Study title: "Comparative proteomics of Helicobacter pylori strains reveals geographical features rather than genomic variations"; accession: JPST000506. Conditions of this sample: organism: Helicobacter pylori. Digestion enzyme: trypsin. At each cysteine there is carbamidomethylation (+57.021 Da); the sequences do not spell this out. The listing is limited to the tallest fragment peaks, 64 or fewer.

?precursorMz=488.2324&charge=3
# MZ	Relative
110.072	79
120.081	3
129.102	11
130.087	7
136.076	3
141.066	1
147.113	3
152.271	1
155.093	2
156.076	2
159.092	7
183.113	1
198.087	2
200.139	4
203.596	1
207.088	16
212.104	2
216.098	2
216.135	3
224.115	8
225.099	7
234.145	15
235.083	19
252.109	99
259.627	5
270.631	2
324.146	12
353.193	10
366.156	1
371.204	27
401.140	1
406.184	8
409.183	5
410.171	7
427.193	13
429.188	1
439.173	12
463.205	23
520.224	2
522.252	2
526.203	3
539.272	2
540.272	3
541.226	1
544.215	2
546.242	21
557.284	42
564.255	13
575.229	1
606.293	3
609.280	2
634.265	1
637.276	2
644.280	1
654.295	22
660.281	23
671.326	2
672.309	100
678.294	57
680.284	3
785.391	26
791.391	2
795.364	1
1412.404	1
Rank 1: HNPGGTNIN(+0.98)WHSK
Assignment confidence: confident
Modifications: deamidation on N9
Calculated mass: 1461.6749 Da
Intensity explained: 91%
Cleavages seen: 10 of 12
Measured neutral mass: 1461.675 Da
Order not shown by the fragments: H1-N2, P3-G4
Peak annotations:
mz,ion
110.072,imm H
129.102,y1-H2O
130.087,y1-NH3
147.113,y1
159.092,imm W
198.087,int. TN-H2O
203.596,b4²⁺
207.088,int. HS-H2O
212.104,int. NP
216.098,int. TN
216.135,y2-H2O
224.115,a2
225.099,int. HS
234.145,y2
235.083,b2-NH3
252.109,b2
270.631,y4-NH3²⁺
324.146,int. WH
353.193,y3-H2O
371.204,y3
406.184,b4
427.193,int. PGGTN
439.173,int. N(+0.98)WH
463.205,b5
526.203,int. N(+0.98)WHS
539.272,y4-H2O
546.242,b6-H2O
557.284,y4
564.255,b6
606.293,y11²⁺
654.295,y5-H2O
660.281,b7-H2O
672.309,y5
678.294,b7
785.391,y6